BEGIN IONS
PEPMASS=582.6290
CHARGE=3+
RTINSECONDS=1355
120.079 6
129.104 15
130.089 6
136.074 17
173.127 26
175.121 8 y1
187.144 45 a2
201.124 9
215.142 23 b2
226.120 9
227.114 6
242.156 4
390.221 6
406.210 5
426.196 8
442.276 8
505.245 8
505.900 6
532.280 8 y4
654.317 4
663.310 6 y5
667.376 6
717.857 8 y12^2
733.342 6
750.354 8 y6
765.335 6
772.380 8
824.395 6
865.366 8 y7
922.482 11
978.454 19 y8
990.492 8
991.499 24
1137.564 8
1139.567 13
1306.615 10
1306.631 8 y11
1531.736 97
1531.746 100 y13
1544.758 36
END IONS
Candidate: TIPQAEKLDSMLEDR
Posterior probability: 0.99
PTMs: none
Theoretical neutral mass: 1744.8665 Da
Mass error: -0.8 ppm
Intensity explained: 39%
Observed mass: 1744.865 Da
Order not fixed by the main ion series: T1-I2, A5-K7, L12-D14

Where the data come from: Recorded for this sample: organism: Schwanniomyces etchellsii; strain: CECT 11406; material: yeast cells. Digestion of the proteins employed trypsin. MS instrument: TripleTOF 6600+.